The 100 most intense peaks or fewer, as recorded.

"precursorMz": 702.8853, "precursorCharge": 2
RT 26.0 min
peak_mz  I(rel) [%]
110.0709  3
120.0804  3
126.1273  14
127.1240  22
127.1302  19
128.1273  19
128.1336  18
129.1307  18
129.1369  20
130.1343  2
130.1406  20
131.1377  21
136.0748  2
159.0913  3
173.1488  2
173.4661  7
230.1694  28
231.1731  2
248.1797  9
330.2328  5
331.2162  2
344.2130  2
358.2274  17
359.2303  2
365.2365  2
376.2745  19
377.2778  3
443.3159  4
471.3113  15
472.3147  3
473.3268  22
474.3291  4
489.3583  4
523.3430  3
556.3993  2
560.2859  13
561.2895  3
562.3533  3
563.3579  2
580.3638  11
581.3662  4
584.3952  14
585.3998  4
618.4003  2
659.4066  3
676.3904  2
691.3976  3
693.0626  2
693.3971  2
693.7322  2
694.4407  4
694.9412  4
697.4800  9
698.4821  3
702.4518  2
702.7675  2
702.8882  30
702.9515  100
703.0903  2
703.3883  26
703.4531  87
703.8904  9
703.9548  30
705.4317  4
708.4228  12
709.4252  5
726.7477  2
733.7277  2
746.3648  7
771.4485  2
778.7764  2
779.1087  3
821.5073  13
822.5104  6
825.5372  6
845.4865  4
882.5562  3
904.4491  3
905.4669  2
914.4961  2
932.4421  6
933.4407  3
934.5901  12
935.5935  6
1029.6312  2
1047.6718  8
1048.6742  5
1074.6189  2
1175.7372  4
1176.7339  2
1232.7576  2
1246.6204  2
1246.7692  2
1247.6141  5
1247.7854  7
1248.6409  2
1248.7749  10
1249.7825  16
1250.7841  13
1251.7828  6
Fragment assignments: 376.2745 is y_1, 473.3268 is y_2, 659.4066 is y_3, 845.4865 is y_4, 344.2130 is b_1, 560.2859 is b_3, 746.3648 is b_4, 932.4421 is b_5, 904.4491 is a_5, 702.8882 is precursor^2+, 159.0913 is W immonium, 230.1694 is cleaved tag, 126.1273 is tag reporter, 127.1240 is tag reporter, 127.1302 is tag reporter, 128.1273 is tag reporter, 128.1336 is tag reporter, 129.1307 is tag reporter, 129.1369 is tag reporter, 130.1343 is tag reporter, 130.1406 is tag reporter, 131.1377 is tag reporter, 231.1731 is cleaved tag iso1, 377.2778 is y_1 iso1, 474.3291 is y_2 iso1, 561.2895 is b_3 iso1, 703.3883 is precursor^2+ iso1, 703.8904 is precursor^2+ iso2, 933.4407 is b_5 iso1
Ranking:
1. (+229.16)-NTDWWPK(+229.16) (0.99)
Chemical formula: C61[13C]8H99N13[15N]2O16
Precursor mass error: -3.0 ppm
Backbone bonds with an ion: 5 of 6
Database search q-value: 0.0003
Species: Chaetomium thermophilum
Residues whose order the peaks leave open: T2-D3
Probably co-isolated: (+229.16)-QIIIQGFK(+229.16)/2 at m/z 702.95, with 471.3113 is b_2, 523.3430 is y_2, 580.3638 is y_3, 584.3952 is b_3, 697.4800 is b_4, 708.4228 is y_4, 821.5073 is y_5, 825.5372 is b_5, 882.5562 is b_6, 934.5901 is y_6, 1029.6312 is b_7, 1047.6718 is y_7

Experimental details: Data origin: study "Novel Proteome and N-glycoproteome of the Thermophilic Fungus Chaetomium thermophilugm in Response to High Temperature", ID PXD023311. Organism: Thermochaetoides thermophila. The peptides result from digestion with trypsin. MS2 spectra: HCD, acquired on Q Exactive Plus.